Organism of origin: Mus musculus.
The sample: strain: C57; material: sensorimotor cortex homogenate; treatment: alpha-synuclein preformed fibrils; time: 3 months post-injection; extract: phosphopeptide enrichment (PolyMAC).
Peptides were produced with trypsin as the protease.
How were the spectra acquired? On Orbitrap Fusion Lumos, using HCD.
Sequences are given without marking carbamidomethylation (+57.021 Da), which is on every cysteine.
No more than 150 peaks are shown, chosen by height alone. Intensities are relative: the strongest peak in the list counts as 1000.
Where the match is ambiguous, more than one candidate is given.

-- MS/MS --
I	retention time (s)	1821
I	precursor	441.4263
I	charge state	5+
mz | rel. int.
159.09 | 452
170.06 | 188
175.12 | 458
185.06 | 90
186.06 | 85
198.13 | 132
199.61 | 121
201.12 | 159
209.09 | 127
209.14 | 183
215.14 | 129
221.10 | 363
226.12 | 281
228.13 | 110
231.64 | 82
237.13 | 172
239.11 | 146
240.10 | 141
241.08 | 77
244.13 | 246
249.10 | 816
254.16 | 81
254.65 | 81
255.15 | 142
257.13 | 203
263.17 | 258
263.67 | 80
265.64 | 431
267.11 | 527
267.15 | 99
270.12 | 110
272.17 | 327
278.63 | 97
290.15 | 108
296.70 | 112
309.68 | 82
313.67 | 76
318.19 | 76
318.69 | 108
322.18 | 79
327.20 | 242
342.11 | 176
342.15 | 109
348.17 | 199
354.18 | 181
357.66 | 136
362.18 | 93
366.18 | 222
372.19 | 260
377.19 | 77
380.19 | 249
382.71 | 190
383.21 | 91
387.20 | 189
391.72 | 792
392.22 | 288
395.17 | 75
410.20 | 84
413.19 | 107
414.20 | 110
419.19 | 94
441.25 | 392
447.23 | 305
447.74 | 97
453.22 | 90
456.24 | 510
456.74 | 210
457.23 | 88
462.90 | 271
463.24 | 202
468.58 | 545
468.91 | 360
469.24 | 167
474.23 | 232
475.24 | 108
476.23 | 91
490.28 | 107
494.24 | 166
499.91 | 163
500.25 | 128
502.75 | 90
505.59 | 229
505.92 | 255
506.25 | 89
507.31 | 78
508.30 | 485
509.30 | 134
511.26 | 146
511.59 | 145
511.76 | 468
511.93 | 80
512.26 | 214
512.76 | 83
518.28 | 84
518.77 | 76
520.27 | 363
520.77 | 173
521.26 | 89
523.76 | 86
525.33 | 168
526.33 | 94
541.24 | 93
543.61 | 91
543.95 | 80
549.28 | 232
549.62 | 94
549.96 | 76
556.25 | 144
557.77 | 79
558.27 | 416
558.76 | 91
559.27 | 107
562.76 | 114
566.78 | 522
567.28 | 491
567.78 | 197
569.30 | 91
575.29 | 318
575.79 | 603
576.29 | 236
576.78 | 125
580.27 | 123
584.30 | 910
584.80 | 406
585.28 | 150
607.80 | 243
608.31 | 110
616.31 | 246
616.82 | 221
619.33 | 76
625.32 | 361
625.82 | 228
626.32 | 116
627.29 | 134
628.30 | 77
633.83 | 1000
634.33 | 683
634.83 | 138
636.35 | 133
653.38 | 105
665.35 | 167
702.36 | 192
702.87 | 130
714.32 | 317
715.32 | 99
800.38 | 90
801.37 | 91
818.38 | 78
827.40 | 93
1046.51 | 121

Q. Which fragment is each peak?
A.
ion	m/z
immonium W	159.09
y1+	175.12
int. HV-CO	209.14
b2-H2O+	226.12
int. VQ	228.13
int. HV	237.13
int. EH-CO	239.11
b2+	244.13
int. EH-H2O	249.10
y4-NH3++	254.65
y2-NH3+	255.15
y4++	263.17
y4++ isotope	263.67
int. EH	267.11
y2+	272.17
y5++	327.20
int. EHV-H2O	348.17
b3-H2O+	354.18
int. LEH-H2O	362.18
int. EHV	366.18
b3+	372.19
int. LEH	380.19
y6-H2O++	382.71
y6-NH3++	383.21
y6++	391.72
y6++ isotope	392.22
y7-H2O++	447.23
y7-H2O++ isotope	447.74
y7++	456.24
y7++ isotope	456.74
y11+++	468.58
y11+++ isotope	468.91
y4-NH3+	508.30
y4-NH3+ isotope	509.30
y8-H2O++	511.26
y8-NH3++	511.76
y8-NH3++ isotope	512.26
y8-NH3++ 2nd isotope	512.76
b8++	518.77
y8++	520.27
y8++ isotope	520.77
y4+	525.33
y4+ isotope	526.33
b4-NH3+	541.24
y13+++	549.28
y13+++ isotope	549.62
b4+	558.27
b4+ isotope	559.27
y9-H2O++	575.29
y9-NH3++	575.79
y9-NH3++ isotope	576.29
y9++	584.30
y9++ isotope	584.80
y10-NH3++	625.32
y10-NH3++ isotope	625.82
y10-NH3++ 2nd isotope	626.32
y10++	633.83
y10++ isotope	634.33
y10++ 2nd isotope	634.83
y5-NH3+	636.35
y5+	653.38
y11++	702.36
y11++ isotope	702.87

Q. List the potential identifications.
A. DKQWLEHVQQEEQPRPR
Probability: 0.99
Likely co-fragmented peptide: KHQLLEADISAHEDR (4+), giving y2+ 290.15, y3+ 419.19, b4+ 507.31, y4+ 556.25, y5+ 627.29, y6+ 714.32, y7+ 827.40